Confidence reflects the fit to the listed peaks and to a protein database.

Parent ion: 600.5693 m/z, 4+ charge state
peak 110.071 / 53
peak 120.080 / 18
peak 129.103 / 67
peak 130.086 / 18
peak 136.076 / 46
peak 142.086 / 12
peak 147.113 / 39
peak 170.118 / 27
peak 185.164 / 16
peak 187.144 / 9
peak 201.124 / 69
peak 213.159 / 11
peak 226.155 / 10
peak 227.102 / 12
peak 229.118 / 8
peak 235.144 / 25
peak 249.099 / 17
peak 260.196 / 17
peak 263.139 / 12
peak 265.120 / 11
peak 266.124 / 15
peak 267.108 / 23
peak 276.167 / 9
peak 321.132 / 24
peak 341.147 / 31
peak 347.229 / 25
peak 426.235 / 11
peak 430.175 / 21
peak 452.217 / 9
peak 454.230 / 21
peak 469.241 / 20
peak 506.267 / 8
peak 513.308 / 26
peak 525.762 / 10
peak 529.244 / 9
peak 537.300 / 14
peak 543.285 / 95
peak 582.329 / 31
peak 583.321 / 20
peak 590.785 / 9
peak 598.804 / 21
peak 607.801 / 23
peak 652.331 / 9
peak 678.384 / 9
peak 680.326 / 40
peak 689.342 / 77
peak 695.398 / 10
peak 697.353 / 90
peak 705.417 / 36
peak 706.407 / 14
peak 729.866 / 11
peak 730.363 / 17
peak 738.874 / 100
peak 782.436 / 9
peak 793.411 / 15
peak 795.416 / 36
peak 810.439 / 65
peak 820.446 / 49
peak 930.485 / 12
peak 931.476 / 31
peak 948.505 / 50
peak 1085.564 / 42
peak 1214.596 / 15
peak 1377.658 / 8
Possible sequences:
1. DIKPENLLVYEHQDGSK[hydroxyisobutyryl]SLK	90%
Mods: hydroxyisobutyrylation on K17
Calculated mass: 2398.2380 Da
Precursor mass error: +4.2 ppm
Source protein: Serine/threonine-protein kinase DCLK1 (Dclk1, Q9JLM8)
Protein's organism: Mus musculus
Observed mass: 2398.248 Da
Residues whose order the peaks leave open: D1-I2, K3-N6, G15-K17
Peak identities: 110.07: Imm-H, 129.10: y1-18, 130.09: y1-17, 136.08: Imm-Y, 147.11: y1, 185.16: int(LV-28), 201.12: a2, 213.16: int(LV), 226.16: int(KP), 227.10: int(PE), 229.12: b2, 235.14: int(VY-28), 249.10: int(EH-18), 260.20: y2, 263.14: int(VY), 266.12: int(HQ), 267.11: int(EH), 341.15: int(PEN), 347.23: y3, 430.18: int(YEH), 454.23: int(PENL), 469.24: int(KPEN), 529.24: int(VYEH), 543.29: y9^2+, 598.80: y10-18^2+, 607.80: y10^2+, 680.33: b6-17, 689.34: y11^2+, 697.35: b6, 705.42: y6, 729.87: y12-18^2+, 730.36: y12-17^2+, 738.87: y12^2+, 793.41: b7-17, 795.42: y13^2+, 810.44: b7, 820.45: y7, 930.49: y8-18, 931.48: y8-17, 948.51: y8, 1085.56: y9, 1214.60: y10, 1377.66: y11

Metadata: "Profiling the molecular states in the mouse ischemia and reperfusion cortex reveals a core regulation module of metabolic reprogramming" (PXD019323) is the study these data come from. Sampled organism(s): Mus musculus. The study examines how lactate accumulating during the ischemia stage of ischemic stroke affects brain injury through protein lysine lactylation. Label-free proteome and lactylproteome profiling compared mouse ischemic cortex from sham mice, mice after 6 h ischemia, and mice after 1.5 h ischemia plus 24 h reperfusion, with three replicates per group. The peptides result from digestion with trypsin. Instrument and fragmentation method: Q Exactive Plus, HCD.